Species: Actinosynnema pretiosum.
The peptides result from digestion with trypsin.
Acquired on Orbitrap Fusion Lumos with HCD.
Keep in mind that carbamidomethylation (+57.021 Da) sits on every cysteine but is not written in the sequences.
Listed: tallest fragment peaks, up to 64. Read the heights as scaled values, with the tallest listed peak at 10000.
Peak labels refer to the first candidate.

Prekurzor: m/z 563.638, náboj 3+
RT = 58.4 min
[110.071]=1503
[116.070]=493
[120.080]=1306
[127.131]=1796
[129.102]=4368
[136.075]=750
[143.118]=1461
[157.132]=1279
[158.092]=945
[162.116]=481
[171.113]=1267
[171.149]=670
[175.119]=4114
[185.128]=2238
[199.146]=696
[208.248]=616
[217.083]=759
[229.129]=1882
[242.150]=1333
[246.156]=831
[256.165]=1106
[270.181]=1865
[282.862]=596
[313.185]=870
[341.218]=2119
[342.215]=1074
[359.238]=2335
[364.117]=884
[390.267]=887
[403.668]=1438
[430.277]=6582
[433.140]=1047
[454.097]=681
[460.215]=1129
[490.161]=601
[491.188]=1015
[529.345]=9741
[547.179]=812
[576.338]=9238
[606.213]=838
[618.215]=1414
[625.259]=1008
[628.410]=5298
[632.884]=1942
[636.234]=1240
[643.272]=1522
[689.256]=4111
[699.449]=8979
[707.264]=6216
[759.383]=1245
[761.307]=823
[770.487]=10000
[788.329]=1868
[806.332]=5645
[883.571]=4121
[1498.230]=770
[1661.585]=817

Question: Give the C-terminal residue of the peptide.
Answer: Arginine, i.e. R.

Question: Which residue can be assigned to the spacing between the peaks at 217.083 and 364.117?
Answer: The difference is 147.034, which corresponds to methionine (M) with oxidation, residue mass 147.035.

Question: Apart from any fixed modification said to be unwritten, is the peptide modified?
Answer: Yes, the following: oxidation on M3.

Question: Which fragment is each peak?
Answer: 175.119 [y1] | 246.156 [y2] | 359.238 [y3] | 430.277 [y4] | 529.345 [y5] | 628.410 [y6] | 699.449 [y7] | 770.487 [y8] | 883.571 [y9] | 217.083 [b2] | 364.117 [b3] | 636.234 [b7] | 707.264 [b8] | 806.332 [b9] | 158.092 [y1-NH3] | 229.129 [y2-NH3] | 342.215 [y3-NH3] | 433.140 [b4-H2O] | 490.161 [b5-H2O] | 547.179 [b6-H2O] | 618.215 [b7-H2O] | 689.256 [b8-H2O] | 788.329 [b9-H2O] | 143.118 [int AV-CO] | 157.132 [int IA-CO] | 171.113 [int AV] | 171.149 [int VV-CO] | 185.128 [int IA] | 199.146 [int VV] | 242.150 [int AAV] | 256.165 [int IAA] | 270.181 [int AVV] | 341.218 [int AAVV]

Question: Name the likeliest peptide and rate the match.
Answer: TDM[Oxidation]SGGAAVIAAVVALAR
Reliability: 0.99
Also possible: nothing close